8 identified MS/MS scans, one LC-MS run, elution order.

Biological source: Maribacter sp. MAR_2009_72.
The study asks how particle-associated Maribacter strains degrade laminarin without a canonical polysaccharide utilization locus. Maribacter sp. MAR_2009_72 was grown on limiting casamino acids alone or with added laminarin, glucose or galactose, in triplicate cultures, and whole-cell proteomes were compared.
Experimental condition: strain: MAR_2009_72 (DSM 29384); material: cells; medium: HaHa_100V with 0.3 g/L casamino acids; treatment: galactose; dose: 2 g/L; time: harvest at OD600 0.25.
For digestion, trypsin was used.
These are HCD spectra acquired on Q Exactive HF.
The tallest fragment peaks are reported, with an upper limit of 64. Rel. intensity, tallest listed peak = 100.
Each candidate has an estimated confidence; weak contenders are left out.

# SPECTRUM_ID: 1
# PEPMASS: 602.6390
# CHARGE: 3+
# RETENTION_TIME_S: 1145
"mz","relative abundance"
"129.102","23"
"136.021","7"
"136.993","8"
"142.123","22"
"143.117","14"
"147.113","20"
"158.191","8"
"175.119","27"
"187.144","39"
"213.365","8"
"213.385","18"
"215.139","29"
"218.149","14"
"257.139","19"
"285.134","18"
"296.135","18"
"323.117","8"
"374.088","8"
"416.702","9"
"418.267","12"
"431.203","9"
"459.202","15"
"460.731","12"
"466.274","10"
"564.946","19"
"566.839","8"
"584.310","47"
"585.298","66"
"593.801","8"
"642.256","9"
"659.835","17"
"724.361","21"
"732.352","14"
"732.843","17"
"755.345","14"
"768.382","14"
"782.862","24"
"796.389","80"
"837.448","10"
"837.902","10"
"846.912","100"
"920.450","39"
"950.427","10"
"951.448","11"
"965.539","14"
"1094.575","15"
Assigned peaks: 147.113 is y1, 466.274 is y3, 724.361 is y5, 837.448 is y6, 965.539 is y7, 1094.575 is y8, 659.835 is y10++, 796.389 is y13++, 846.912 is y14++, 564.946 is y14+++, 215.139 is b2, 129.102 is y1-H2O, 837.902 is y14-H2O++, 951.448 is b9-H2O, 187.144 is a2
Peptide matches:
1. ITGSESHEKLEEYRK (0.99)

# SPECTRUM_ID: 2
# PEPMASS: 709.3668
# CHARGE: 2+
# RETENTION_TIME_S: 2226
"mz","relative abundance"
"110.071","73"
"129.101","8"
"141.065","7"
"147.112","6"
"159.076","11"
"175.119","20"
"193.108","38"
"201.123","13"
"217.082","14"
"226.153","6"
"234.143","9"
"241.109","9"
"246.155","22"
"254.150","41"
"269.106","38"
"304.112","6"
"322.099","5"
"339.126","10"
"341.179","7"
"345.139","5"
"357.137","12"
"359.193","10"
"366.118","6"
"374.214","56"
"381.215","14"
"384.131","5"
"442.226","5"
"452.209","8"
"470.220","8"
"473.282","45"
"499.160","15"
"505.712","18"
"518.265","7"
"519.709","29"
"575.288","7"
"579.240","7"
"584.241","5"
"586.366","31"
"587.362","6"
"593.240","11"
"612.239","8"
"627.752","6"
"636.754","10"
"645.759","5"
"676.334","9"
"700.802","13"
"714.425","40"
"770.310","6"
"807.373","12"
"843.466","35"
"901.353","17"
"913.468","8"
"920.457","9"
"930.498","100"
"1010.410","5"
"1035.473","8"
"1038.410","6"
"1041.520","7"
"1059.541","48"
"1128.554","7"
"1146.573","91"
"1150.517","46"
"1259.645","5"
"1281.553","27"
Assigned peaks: 175.119 is y1, 246.155 is y2, 374.214 is y3, 473.282 is y4, 586.366 is y5, 714.425 is y6, 843.466 is y7, 930.498 is y8, 1059.541 is y9, 1146.573 is y10, 159.076 is b2, 359.193 is b4, 913.468 is y8-NH3, 1128.554 is y10-H2O, 141.065 is b2-H2O, 254.150 is b3-H2O, 341.179 is b4-H2O, 470.220 is b5-H2O, 201.123 is int. IS, 217.082 is int. SE, 304.112 is int. SES, 345.139 is int. SEQ
Peptide matches:
1. GTISESEQLVQAR (0.99)

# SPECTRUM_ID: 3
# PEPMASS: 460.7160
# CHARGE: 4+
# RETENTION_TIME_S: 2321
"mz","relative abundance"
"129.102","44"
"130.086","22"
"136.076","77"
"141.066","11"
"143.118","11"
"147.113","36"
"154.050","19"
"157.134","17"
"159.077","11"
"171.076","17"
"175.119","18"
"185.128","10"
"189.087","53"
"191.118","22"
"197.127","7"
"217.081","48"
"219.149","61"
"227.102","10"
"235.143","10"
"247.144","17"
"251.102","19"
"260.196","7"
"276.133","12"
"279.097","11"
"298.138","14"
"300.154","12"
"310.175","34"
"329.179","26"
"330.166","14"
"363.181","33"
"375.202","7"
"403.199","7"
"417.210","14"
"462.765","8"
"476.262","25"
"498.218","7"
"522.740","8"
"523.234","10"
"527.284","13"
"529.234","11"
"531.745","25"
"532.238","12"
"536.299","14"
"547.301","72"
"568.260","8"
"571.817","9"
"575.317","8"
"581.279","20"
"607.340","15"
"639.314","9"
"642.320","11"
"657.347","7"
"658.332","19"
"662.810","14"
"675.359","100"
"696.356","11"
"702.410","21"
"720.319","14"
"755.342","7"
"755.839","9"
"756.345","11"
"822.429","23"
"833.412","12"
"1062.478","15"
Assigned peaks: 147.113 is y1, 310.175 is y2, 568.260 is y4, 696.356 is y5, 833.412 is y6, 417.210 is y6++, 1062.478 is y8, 531.745 is y8++, 581.279 is y9++, 662.810 is y10++, 720.319 is y11++, 755.839 is y12++, 217.081 is b2, 330.166 is b3, 129.102 is y1-H2O, 130.086 is y1-NH3, 522.740 is y8-H2O++, 523.234 is y8-NH3++, 498.218 is b5-H2O, 189.087 is a2, 300.154 is int. IAD, 136.076 is immonium Y, 756.345 is y12++ iso1
Peptide matches:
1. SEIADYVNDHKEEYK (0.99)

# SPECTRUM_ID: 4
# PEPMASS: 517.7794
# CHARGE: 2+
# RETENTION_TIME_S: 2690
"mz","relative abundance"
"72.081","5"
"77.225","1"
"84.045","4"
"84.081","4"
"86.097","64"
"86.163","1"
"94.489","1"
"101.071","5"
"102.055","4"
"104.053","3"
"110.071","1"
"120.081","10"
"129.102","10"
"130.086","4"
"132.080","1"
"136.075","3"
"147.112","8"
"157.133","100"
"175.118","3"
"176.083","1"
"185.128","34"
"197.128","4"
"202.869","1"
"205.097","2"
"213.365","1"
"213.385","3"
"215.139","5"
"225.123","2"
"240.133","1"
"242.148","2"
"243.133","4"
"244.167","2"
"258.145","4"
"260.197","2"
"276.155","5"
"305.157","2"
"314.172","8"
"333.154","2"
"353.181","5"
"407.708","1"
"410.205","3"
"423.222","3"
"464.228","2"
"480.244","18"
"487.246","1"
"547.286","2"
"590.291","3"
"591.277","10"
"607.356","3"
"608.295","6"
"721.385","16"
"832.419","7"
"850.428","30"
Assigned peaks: 147.112 is y1, 276.155 is y2, 423.222 is y3, 480.244 is y4, 721.385 is y6, 850.428 is y7, 185.128 is b2, 314.172 is b3, 129.102 is y1-H2O, 130.086 is y1-NH3, 258.145 is y2-H2O, 590.291 is y5-H2O, 591.277 is y5-NH3, 832.419 is y7-H2O, 157.133 is a2, 205.097 is int. GF, 215.139 is int. IE-CO, 225.123 is int. IE-H2O, 242.148 is int. LQ, 243.133 is int. IE, 333.154 is int. QGF, 84.045 is immonium E-H2O, 84.081 is immonium K-NH3, 86.097 is immonium L/I, 101.071 is immonium Q, 102.055 is immonium E, 120.081 is immonium F
Peptide matches:
1. AIELQGFEK (0.99)

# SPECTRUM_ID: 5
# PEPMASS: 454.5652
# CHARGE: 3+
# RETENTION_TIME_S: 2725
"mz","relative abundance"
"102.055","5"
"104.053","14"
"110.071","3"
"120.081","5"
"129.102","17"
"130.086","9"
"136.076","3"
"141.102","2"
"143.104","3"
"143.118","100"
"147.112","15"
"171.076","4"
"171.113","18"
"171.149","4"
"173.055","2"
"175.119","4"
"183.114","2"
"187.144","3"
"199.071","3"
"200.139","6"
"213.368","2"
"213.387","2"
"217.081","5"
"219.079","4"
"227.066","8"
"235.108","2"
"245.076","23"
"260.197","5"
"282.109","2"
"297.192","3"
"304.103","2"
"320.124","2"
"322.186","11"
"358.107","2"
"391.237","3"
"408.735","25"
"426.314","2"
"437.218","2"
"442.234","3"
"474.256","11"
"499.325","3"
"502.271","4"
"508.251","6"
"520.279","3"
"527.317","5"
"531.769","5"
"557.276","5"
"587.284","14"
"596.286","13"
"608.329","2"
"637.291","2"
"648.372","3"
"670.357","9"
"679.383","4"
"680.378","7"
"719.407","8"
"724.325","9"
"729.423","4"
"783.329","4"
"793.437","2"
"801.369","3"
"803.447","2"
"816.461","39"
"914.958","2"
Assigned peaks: 147.112 is y1, 260.197 is y2, 391.237 is y3, 520.279 is y4, 648.372 is y5, 719.407 is y6, 816.461 is y7, 408.735 is y7++, 474.256 is y8++, 531.769 is y9++, 596.286 is y10++, 171.113 is b2, 129.102 is y1-H2O, 130.086 is y1-NH3, 502.271 is y4-H2O, 587.284 is y10-H2O++, 143.118 is a2, 200.139 is int. AK, 217.081 is int. ED-CO, 227.066 is int. ED-H2O, 245.076 is int. ED, 297.192 is int. PAK, 557.276 is int. PAKEM, 670.357 is int. PAKEML, 102.055 is immonium E, 104.053 is immonium M
Peptide matches:
1. GLEDMPAKEMLK (0.99)
Probably mixed in: IKGDIISEADFR, 3+, precursor 455.25. Ions: 175.119 is y1, 322.186 is y2, 508.251 is y4, 527.317 is b5, 637.291 is y5, 724.325 is y6

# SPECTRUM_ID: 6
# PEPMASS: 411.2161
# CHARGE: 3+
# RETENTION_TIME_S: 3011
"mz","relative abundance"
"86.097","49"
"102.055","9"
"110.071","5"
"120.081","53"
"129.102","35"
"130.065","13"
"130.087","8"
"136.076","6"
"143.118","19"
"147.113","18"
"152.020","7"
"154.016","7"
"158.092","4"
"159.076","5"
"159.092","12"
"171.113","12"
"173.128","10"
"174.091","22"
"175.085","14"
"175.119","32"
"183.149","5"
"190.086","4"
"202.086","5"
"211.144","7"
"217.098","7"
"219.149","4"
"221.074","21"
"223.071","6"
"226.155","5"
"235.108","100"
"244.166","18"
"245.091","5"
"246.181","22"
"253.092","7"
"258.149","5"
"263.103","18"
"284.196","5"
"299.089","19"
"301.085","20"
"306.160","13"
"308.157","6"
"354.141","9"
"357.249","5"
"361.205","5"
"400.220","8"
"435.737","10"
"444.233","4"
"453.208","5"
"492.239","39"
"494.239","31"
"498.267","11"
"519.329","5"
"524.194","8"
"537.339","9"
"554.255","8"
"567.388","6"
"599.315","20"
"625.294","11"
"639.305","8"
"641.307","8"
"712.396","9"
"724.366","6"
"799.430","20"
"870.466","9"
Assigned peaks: 147.113 is y1, 246.181 is y2, 361.205 is y3, 498.267 is y4, 599.315 is y5, 712.396 is y6, 799.430 is y7, 400.220 is y7++, 870.466 is y8, 435.737 is y8++, 263.103 is b2, 129.102 is y1-H2O, 130.087 is y1-NH3, 245.091 is b2-H2O, 235.108 is a2, 143.118 is int. VA-CO, 159.076 is int. AS, 171.113 is int. VA, 253.092 is int. HD, 354.141 is int. THD, 453.208 is int. THDV, 86.097 is immonium L/I, 110.071 is immonium H, 120.081 is immonium F
Peptide matches:
1. DFVASLTHDVK (0.99)

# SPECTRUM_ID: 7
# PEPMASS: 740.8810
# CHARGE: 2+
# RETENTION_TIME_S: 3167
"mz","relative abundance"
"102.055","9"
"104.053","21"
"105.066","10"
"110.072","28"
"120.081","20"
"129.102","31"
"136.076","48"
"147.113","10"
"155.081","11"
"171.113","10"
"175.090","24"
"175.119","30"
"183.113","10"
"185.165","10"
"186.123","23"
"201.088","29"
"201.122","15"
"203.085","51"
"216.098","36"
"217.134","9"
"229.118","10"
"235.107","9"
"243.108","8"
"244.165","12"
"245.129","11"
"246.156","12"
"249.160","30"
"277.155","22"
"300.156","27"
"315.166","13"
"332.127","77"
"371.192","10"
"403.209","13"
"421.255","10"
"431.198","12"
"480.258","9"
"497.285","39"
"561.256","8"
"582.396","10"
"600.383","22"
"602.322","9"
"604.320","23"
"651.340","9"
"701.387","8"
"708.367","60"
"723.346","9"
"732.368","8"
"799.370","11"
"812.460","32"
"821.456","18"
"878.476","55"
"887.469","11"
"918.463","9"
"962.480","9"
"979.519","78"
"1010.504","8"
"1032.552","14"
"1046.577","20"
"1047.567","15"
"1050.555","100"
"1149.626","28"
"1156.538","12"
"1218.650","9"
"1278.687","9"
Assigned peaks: 175.119 is y1, 421.255 is y3, 651.340 is y5, 708.367 is y6, 821.456 is y7, 878.476 is y8, 979.519 is y9, 1050.555 is y10, 1149.626 is y11, 1278.687 is y12, 203.085 is b2, 332.127 is b3, 431.198 is b4, 962.480 is y9-NH3, 1032.552 is y10-H2O, 175.090 is a2, 732.368 is parent-NH3++, 171.113 is int. VA, 201.088 is int. AE, 201.122 is int. EV-CO, 229.118 is int. EV, 300.156 is int. AEV, 371.192 is int. AEVA, 102.055 is immonium E, 104.053 is immonium M, 120.081 is immonium F
Peptide matches:
1. MAEVATGIGTEFVR (0.90)

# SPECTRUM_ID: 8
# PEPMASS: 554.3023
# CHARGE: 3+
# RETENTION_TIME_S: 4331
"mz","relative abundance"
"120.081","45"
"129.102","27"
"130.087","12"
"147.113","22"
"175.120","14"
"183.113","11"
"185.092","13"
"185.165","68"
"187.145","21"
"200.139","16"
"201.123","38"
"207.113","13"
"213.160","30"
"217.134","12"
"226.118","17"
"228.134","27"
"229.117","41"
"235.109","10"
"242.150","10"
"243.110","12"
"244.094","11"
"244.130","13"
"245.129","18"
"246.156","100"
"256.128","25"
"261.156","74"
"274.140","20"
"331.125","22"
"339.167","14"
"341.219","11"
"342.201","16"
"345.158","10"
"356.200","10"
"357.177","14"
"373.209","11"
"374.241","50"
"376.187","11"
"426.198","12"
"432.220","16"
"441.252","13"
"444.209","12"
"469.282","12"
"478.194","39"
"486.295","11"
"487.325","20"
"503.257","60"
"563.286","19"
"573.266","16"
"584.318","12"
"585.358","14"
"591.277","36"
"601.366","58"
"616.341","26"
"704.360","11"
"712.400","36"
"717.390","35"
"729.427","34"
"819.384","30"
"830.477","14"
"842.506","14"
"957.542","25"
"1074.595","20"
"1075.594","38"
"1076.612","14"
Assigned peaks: 147.113 is y1, 261.156 is y2, 374.241 is y3, 487.325 is y4, 601.366 is y5, 729.427 is y6, 842.506 is y7, 957.542 is y8, 235.109 is b2, 478.194 is b4, 591.277 is b5, 704.360 is b6, 819.384 is b7, 129.102 is y1-H2O, 130.087 is y1-NH3, 244.130 is y2-NH3, 712.400 is y6-NH3, 345.158 is b3-H2O, 573.266 is b5-H2O, 207.113 is a2, 563.286 is a5, 331.125 is int. SQD, 341.219 is int. NII, 342.201 is int. DLI, 357.177 is int. QDL, 444.209 is int. SQDL, 120.081 is immonium F
Peptide matches:
1. FSQDLIDLQNIINK (0.99)
Probably mixed in: VITTAVPFLTIAADAR, 3+, precursor 553.65. Ions: 175.120 is y1, 213.160 is b2, 246.156 is y2, 432.220 is y4, 486.295 is b5, 503.257 is y5, 585.358 is b6, 616.341 is y6, 717.390 is y7, 830.477 is y8, 1074.595 is y10